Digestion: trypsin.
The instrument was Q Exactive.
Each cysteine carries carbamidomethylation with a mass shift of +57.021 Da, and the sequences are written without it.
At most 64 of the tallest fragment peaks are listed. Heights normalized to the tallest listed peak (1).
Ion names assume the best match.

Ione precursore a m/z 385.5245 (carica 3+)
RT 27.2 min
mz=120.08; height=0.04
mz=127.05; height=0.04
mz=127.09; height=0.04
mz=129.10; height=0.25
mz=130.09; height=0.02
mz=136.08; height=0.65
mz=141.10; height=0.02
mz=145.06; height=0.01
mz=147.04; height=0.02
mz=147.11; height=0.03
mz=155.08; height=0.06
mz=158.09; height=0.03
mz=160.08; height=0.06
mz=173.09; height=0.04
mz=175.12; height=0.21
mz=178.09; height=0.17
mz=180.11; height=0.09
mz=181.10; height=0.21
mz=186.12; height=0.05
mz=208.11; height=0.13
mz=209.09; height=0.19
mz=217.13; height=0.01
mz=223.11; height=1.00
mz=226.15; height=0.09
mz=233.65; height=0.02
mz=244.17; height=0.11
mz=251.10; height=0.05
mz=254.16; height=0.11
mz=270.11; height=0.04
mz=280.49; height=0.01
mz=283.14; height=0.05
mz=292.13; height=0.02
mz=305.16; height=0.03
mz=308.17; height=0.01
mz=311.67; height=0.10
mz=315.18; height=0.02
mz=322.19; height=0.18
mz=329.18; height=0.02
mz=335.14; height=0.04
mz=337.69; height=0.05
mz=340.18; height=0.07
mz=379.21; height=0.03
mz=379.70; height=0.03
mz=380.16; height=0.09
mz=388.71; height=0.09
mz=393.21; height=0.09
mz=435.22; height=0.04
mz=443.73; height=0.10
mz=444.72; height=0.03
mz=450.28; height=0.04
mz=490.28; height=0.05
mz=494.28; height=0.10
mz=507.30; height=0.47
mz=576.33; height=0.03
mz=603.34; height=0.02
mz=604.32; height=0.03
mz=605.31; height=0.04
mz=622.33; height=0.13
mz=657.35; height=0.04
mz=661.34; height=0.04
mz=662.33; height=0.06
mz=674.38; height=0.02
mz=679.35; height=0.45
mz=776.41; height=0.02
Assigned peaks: y1 175.12, y2 322.19, y3 450.28, y4 507.30, y4²⁺ 254.16, y5 622.33, y5²⁺ 311.67, y6 679.35, y6²⁺ 340.18, y7 776.41, y7²⁺ 388.71, b2 251.10, y1-NH3 158.09, y2-NH3 305.16, y3-NH3²⁺ 217.13, y4-NH3 490.28, y5-NH3 605.31, y6-NH3 662.33, a2 223.11, PG-CO internal 127.09, PG internal 155.08, GK internal 186.12, PGN[Deamidated] internal 270.11, QPG internal 283.14, YQ internal 292.13, Imm-F 120.08, Imm-Y 136.08
Candidates: {"SYQPGN[Deamidated]GKFR": 0.99}
Modified residues: deamidation on N6
Share of listed intensity explained: 64%
Residues the ladder does not order: S1-Y2